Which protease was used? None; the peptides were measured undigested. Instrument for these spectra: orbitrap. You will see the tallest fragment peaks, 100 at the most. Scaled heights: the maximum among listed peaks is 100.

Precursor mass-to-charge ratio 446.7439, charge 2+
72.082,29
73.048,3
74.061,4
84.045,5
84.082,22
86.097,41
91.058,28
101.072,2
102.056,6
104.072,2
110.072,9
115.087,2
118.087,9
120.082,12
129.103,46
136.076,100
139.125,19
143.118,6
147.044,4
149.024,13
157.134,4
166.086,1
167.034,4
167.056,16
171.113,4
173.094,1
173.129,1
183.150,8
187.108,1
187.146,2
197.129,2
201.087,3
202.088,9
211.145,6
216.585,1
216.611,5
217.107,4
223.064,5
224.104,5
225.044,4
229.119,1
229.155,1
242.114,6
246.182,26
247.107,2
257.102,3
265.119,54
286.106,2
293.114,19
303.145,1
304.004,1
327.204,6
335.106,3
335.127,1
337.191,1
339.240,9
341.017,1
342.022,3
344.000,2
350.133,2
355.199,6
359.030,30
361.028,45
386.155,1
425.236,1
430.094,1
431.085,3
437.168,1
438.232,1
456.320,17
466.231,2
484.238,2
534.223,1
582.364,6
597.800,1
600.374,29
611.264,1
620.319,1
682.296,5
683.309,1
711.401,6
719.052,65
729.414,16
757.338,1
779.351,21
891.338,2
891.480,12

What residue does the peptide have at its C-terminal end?
V, that is, valine.

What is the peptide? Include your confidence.
YEGSPIKV, confident

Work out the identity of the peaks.
V immonium 72.082; E-H2O immonium 84.045; K-NH3 immonium 84.082; L/I immonium 86.097; E immonium 102.056; y1 118.087; Y immonium 136.076; internal-PI-CO 183.150; internal-PI 211.145; internal-GSP-H2O 224.104; y2-NH3 229.155; internal-GSP 242.114; y2 246.182; a2 265.119; b2 293.114; internal-PIK 339.240; b3 350.133; internal-GSPI 355.199; b4 437.168; precursor-NH3++ 438.232; y4 456.320; b5 534.223; y6-H2O 582.364; y6 600.374; y7-H2O 711.401; y7 729.414

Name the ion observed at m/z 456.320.
That's y4 at m/z 456.320, in other words the last 4 residues (PIKV), charge 1+.

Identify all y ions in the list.
y1, y2, y4, y6 and y7.

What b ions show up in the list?
b2, b3, b4 and b5.